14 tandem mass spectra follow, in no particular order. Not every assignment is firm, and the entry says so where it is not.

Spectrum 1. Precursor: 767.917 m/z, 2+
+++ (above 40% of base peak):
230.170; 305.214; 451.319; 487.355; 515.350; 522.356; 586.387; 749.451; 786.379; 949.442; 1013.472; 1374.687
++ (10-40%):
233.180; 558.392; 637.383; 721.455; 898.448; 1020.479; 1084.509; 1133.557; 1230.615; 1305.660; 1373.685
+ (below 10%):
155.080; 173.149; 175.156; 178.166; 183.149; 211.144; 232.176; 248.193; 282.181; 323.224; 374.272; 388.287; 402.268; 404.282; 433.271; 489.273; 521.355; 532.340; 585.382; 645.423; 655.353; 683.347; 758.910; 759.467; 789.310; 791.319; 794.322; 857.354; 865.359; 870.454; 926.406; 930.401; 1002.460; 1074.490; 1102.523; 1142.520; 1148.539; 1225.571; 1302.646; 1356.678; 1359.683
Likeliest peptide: [+304.2071]-PLAYC[+45.9877]DAK[+304.2071]
Estimated confidence: highly likely, 90%
Measured neutral mass: 1533.819 Da
Annotated peaks: 586.387 b3; 522.356 y2; 515.350 b2; 1013.472 b6; 305.214 intact tag; 786.379 y4; 451.319 y1; 949.442 y5; 487.355 a2; 749.451 b4; 1020.479 y6; 637.383 y3; 1084.509 b7; 721.455 a4; 558.392 a3; 898.448 b5; 1133.557 y7; 374.272 a1; 870.454 a5; 402.268 b1; 758.910 precursor-H2O^2; 1002.460 y6-H2O

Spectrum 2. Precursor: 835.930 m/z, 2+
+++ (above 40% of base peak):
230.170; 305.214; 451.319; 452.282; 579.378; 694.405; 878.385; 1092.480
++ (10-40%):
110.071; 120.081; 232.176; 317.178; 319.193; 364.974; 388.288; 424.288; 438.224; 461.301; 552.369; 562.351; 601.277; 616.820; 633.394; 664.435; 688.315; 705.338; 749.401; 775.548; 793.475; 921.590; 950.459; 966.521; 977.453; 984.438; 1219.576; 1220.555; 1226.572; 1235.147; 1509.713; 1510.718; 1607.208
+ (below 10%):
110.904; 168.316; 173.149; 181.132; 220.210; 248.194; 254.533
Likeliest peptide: [+304.2071]-FC[+45.9877]SW[+3.9949]VDQK[+304.2071]
Estimated confidence: about even, 40%
Measured neutral mass: 1669.845 Da
Annotated peaks: 451.319 y1; 878.385 b4; 579.378 y2; 1092.480 b6; 452.282 b1; 694.405 y3; 305.214 intact tag; 977.453 b5; 793.475 y4; 424.288 a1; 601.277 b2; 562.351 y2-NH3; 120.081 immonium F; 966.521 y5-NH3; 1219.576 y7; 688.315 b3

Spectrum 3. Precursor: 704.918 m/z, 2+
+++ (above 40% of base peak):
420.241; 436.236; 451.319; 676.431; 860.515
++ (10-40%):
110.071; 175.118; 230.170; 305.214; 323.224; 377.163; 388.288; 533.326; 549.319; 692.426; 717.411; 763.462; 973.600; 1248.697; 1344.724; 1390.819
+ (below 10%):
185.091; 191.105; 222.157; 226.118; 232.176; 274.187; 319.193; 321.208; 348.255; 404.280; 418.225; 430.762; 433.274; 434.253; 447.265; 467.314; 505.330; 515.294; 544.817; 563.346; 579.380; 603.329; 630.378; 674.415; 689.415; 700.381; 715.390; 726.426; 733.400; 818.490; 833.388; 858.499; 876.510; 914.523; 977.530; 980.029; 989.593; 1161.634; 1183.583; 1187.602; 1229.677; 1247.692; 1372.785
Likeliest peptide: [+304.2071]-DLPSP[+15.9949]QK[+304.2071]
Estimated confidence: more likely than not, 65%
Runners-up: [+304.2071]-DLP[+15.9949]SPQK[+304.2071] (less likely, 10%)
Measured neutral mass: 1407.821 Da
Annotated peaks, taking the likeliest candidate: 451.319 y1; 420.241 b1; 305.214 intact tag; 533.326 b2; 692.426 y3; 717.411 b4; 858.499 y5-H2O; 876.510 y5; 579.380 y2; 689.415 a4; 505.330 a2; 989.593 y6; 674.415 y3-H2O; 630.378 b3

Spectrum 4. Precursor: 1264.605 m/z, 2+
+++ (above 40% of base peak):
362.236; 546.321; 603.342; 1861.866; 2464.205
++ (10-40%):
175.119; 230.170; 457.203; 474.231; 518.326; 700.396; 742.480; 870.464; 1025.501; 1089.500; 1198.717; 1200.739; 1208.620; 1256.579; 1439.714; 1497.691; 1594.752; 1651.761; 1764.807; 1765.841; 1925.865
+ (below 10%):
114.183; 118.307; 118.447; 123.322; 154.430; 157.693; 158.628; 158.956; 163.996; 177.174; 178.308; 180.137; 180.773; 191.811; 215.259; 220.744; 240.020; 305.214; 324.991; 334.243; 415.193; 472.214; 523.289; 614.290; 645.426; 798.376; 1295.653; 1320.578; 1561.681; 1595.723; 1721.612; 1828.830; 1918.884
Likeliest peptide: [+304.2071]-GP[+15.9949]AGPP[+15.9949]GPP[+15.9949]GASGSP[+15.9949]GLQGM[+15.9949]P[+15.9949]GER
Estimated confidence: about even, 40%
Measured neutral mass: 2527.195 Da
Annotated peaks: 603.342 b4; 1861.866 y20-CH4SO; 546.321 b3; 362.236 b1; 870.464 b7; 474.231 y4; 518.326 a3; 1497.691 y16-CH4SO; 1025.501 y10-CH4SO; 1594.752 y17-CH4SO; 1651.761 y18-CH4SO; 1764.807 y19-CH4SO; 175.119 y1; 1256.579 y13-CH4SO; 1439.714 b14; 457.203 y4-NH3; 1925.865 y20; 1089.500 y10; 700.396 b5; 1208.620 b11; 1295.653 b12; 1320.578 y13; 614.290 y6-CH4SO; 305.214 intact tag; 1561.681 y16; 1918.884 y21-CH4SO; 334.243 a1

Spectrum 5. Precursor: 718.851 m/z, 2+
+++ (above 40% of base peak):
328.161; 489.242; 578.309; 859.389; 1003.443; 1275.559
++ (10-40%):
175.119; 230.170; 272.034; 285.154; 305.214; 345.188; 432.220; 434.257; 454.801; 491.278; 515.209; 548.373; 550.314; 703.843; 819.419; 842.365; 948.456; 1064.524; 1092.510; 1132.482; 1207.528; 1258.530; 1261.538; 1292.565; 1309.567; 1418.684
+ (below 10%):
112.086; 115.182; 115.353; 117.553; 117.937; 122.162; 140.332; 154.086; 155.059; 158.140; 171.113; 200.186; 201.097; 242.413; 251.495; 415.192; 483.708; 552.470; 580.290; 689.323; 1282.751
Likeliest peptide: [+304.2071]-EGSP[+15.9949]GAEGSP[+15.9949]GR
Estimated confidence: more likely than not, 75%
Measured neutral mass: 1435.687 Da
Annotated peaks: 489.242 y5; 1003.443 y11; 328.161 y3-NH3; 859.389 y9; 578.309 b3; 948.456 b7; 1092.510 b9; 175.119 y1; 434.257 b1; 345.188 y3; 819.419 b6; 842.365 y9-NH3; 1064.524 a9; 550.314 a3; 515.209 internal-P[+15.9949]GAEGS; 305.214 intact tag; 432.220 y4; 491.278 b2; 689.323 y7; 415.192 y4-NH3; 112.086 immonium R-NH3

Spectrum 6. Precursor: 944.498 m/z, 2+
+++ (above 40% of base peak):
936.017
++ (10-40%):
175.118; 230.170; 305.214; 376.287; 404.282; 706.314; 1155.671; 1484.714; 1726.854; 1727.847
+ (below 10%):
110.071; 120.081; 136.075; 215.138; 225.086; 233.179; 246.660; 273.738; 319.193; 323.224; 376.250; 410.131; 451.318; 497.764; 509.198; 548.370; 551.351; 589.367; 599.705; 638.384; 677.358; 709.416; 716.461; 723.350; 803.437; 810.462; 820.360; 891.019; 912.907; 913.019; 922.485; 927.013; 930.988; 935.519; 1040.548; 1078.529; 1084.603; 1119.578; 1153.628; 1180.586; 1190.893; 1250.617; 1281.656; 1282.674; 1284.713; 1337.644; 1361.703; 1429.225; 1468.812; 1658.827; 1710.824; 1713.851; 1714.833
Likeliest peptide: [+304.2071]-VFSATLQNW[+31.9898]QTTR
Estimated confidence: highly likely, 85%
Formula: C77[13C]7H131N21[15N]2O26
Monoisotopic mass: 1886.9811 Da
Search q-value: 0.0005
Measured neutral mass: 1886.981 Da
Annotated peaks: 404.282 b1; 706.314 y5-NH3; 175.118 y1; 305.214 intact tag; 1484.714 y12; 376.287 a1; 1337.644 y11; 810.462 b5; 1250.617 y10; 709.416 b4; 551.351 b2; 1078.529 y8; 638.384 b3; 723.350 y5; 820.360 y6-NH3; 120.081 immonium F

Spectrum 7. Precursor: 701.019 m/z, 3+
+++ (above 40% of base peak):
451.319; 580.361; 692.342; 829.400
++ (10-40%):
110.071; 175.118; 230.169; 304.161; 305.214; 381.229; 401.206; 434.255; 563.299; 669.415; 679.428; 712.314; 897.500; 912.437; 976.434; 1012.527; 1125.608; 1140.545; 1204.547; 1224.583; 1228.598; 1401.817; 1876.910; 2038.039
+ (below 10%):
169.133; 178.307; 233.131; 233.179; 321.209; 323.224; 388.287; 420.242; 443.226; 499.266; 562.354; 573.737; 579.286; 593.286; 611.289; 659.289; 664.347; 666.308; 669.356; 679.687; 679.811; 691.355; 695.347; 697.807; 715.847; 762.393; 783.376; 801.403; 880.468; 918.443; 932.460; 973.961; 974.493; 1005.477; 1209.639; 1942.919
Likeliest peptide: [+304.2071]-EEEHM[+15.9949]IDW[+31.9898]VEK[+304.2071]
Estimated confidence: highly likely, 90%
Formula: C79[13C]14H143N17[15N]4O31S
Monoisotopic mass: 2100.0331 Da
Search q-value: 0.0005
Measured neutral mass: 2100.035 Da
Annotated peaks: 829.400 b4; 692.342 b3; 580.361 y2; 451.319 y1; 976.434 b5; 110.071 immonium H; 912.437 b5-CH4SO; 1012.527 y5; 1140.545 b7-CH4SO; 563.299 b2; 679.428 y3; 897.500 y4; 434.255 b1; 305.214 intact tag; 1204.547 b7; 1125.608 y6; 880.468 y4-NH3; 664.347 a3; 695.347 precursor-NH3^3; 562.354 y2-H2O; 679.687 precursor-CH4SO^3; 801.403 a4

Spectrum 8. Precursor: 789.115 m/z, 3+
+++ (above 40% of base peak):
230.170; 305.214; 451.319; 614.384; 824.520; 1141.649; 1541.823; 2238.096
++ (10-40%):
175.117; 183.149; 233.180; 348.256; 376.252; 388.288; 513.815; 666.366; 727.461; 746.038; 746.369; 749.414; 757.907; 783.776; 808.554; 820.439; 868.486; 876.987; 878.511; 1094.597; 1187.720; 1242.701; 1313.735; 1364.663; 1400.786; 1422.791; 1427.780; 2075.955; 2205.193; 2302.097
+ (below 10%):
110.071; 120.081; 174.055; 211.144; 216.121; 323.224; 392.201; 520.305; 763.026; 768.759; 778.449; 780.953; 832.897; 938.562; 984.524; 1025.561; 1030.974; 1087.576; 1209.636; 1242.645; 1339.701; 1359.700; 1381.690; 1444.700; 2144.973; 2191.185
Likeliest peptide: [+304.2071]-AK[+304.2071]W[+31.9898]DTANNPLYK[+304.2071]
Estimated confidence: highly likely, 90%
Formula: C89[13C]21H172N20[15N]6O30
Monoisotopic mass: 2364.3259 Da
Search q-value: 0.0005
Measured neutral mass: 2364.323 Da
Annotated peaks: 451.319 y1; 824.520 y4; 614.384 y2; 305.214 intact tag; 1141.649 b4; 1541.823 b8; 376.252 b1; 727.461 y3; 808.554 b2; 513.815 b3^2; 1427.780 b7; 1313.735 b6; 1242.701 b5; 348.256 a1; 938.562 y5

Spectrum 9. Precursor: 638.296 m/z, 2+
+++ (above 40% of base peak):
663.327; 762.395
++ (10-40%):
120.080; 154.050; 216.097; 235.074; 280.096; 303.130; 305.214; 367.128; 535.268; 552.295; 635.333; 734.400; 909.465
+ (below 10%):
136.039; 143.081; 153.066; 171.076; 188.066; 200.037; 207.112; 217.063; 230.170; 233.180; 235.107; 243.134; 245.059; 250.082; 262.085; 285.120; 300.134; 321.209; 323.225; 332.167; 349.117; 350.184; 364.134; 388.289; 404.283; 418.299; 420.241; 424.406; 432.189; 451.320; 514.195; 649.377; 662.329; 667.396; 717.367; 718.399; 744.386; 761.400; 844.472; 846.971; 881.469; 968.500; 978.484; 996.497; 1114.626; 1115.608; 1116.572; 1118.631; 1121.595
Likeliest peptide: [+304.2071]-DDQVFSM[+15.9949]N
Estimated confidence: almost certain, 99%
Formula: C47[13C]7H83N11[15N]2O20S
Monoisotopic mass: 1274.5774 Da
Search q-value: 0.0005
Measured neutral mass: 1274.577 Da
Termini: one end was not made by the enzyme
Annotated peaks: 663.327 b3; 762.395 b4; 535.268 b2; 235.074 internal-SM[+15.9949]; 120.080 immonium F; 734.400 a4; 280.096 y2; 909.465 b5; 367.128 y3; 216.097 y2-CH4SO; 635.333 a3; 305.214 intact tag; 303.130 y3-CH4SO; 978.484 b6-H2O; 420.241 b1; 881.469 a5; 217.063 internal-SM[+15.9949]-H2O; 235.107 internal-FS; 262.085 y2-H2O; 996.497 b6; 968.500 a6; 207.112 internal-FS-CO; 744.386 b4-H2O; 349.117 y3-H2O; 514.195 y4

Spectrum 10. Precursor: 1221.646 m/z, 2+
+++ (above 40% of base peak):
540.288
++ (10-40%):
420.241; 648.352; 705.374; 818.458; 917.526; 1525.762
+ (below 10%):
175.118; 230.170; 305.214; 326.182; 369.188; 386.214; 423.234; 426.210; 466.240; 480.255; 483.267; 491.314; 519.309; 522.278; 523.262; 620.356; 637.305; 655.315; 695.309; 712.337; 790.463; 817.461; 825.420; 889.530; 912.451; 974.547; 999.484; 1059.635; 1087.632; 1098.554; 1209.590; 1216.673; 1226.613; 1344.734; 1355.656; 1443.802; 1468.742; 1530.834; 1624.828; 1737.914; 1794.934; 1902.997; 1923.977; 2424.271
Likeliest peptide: [+304.2071]-DVEGIVGLEQVSSLGDGPPGGR
Estimated confidence: almost certain, 99%
Formula: C98[13C]7H173N27[15N]2O37
Monoisotopic mass: 2441.2723 Da
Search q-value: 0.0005
Measured neutral mass: 2441.277 Da
Annotated peaks: 540.288 y6; 420.241 b1; 818.458 b5; 705.374 b4; 917.526 b6; 1525.762 y16; 648.352 b3; 790.463 a5; 1624.828 y17; 999.484 y11; 519.309 b2; 483.267 y5; 974.547 b7; 523.262 y6-NH3; 1794.934 y19; 1226.613 y13; 1355.656 y14; 1216.673 b9; 1087.632 b8; 466.240 y5-NH3; 712.337 y8; 1344.734 b10; 1098.554 y12; 912.451 y10; 1902.997 b16; 1443.802 b11; 491.314 a2; 175.118 y1; 620.356 a3; 1468.742 y15; 386.214 y4; 1923.977 y20; 825.420 y9; 305.214 intact tag; 369.188 y4-NH3; 655.315 y7; 1209.590 y13-NH3; 637.305 y7-H2O; 1059.635 a8; 889.530 a6; 1530.834 b12; 1737.914 y18; 695.309 y8-NH3

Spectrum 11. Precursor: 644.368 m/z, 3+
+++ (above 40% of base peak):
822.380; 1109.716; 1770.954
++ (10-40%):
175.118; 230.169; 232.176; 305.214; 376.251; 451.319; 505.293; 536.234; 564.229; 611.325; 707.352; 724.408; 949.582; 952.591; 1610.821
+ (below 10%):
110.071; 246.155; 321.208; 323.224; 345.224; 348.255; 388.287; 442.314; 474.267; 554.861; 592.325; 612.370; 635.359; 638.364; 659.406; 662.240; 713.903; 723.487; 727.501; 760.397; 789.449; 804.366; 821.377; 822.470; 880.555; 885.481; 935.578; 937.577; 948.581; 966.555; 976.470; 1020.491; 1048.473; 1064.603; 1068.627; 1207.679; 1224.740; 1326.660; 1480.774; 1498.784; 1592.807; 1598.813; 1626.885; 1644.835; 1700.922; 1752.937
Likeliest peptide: [+304.2071]-AESDDPEK[+304.2071]K[+304.2071]
Estimated confidence: almost certain, 99%
Formula: C65[13C]21H142N14[15N]6O28
Monoisotopic mass: 1930.0829 Da
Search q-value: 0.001
Measured neutral mass: 1930.082 Da
Termini: one end was not made by the enzyme
Annotated peaks: 1109.716 y4; 822.380 b5; 305.214 intact tag; 451.319 y1; 707.352 b4; 376.251 b1; 505.293 b2; 1224.740 y5; 1048.473 b7; 442.314 y2^2; 1480.774 b8; 713.903 y7^2; 659.406 internal-PEK[+304.2071]; 348.255 a1; 592.325 b3; 804.366 b5-H2O; 638.364 precursor-H2O^3

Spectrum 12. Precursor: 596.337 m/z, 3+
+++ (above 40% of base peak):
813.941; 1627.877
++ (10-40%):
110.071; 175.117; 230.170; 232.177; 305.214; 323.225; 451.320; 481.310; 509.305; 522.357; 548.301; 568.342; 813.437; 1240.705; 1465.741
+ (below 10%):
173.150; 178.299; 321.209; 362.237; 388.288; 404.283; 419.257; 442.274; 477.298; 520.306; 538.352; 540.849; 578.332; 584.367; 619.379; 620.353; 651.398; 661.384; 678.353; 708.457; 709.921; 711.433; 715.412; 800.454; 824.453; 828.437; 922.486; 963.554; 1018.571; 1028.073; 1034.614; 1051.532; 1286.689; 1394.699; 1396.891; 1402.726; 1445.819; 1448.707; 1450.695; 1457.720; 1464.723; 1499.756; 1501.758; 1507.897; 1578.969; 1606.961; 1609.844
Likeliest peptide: [+304.2071]-NEIREW[+3.9949]EAK[+304.2071]
Estimated confidence: about even, 40%
Measured neutral mass: 1785.989 Da
Annotated peaks: 305.214 intact tag; 451.320 y1; 522.357 y2; 548.301 b2; 661.384 b3; 651.398 y3; 620.353 y7^2; 419.257 b1; 824.453 y4-NH3; 800.454 b4-NH3; 520.306 a2

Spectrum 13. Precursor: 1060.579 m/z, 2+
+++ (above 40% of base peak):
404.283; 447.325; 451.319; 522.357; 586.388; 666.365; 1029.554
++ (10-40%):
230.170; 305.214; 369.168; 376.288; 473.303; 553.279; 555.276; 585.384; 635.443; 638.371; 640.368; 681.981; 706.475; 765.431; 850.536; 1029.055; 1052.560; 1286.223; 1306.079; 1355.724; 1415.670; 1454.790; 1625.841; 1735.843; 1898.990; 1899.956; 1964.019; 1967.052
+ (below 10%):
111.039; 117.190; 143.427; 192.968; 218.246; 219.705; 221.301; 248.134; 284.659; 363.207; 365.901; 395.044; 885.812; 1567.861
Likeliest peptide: [+304.2071]-VC[+45.9877]IVGSGNW[+3.9949]GSAIAK[+304.2071]
Estimated confidence: less likely, 35%
Measured neutral mass: 2119.143 Da
Annotated peaks: 404.283 b1; 522.357 y2; 666.365 b3; 451.319 y1; 553.279 b2; 305.214 intact tag; 765.431 b4; 376.288 a1; 706.475 y4; 635.443 y3; 1355.724 y11; 850.536 y6; 1454.790 y12; 638.371 a3

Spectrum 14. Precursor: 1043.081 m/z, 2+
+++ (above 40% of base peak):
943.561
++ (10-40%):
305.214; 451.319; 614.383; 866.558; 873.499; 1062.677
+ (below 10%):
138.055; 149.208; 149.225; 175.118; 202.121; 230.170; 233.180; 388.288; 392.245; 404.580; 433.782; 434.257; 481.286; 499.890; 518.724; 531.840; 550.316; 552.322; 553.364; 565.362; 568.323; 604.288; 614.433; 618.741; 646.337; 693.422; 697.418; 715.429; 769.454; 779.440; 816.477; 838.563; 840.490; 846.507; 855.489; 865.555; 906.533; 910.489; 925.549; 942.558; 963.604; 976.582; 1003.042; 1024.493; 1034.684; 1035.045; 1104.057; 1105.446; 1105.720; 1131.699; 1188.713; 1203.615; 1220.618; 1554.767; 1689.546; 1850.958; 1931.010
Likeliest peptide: [+304.2071]-EK[+304.2071]PVC[+45.9877]GTTYK[+304.2071] at M+1
Estimated confidence: highly likely, 90%
Measured neutral mass: 2084.147 Da (M+1 peak)
Annotated peaks: 866.558 b2; 873.499 y5; 451.319 y1; 1062.677 b4; 614.383 y2; 305.214 intact tag; 715.429 y3; 434.257 b1; 838.563 a2; 1034.684 a4; 816.477 y4; 855.489 y5-H2O; 697.418 y3-H2O; 963.604 b3

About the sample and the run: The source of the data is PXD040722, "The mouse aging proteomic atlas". Sampled organism(s): Mus musculus. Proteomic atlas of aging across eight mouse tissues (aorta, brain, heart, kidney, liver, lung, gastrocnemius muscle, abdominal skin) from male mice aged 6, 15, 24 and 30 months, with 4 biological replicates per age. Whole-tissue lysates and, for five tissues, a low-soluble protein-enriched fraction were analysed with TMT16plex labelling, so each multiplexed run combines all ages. The digest was prepared with trypsin. Recorded on Orbitrap Fusion Lumos.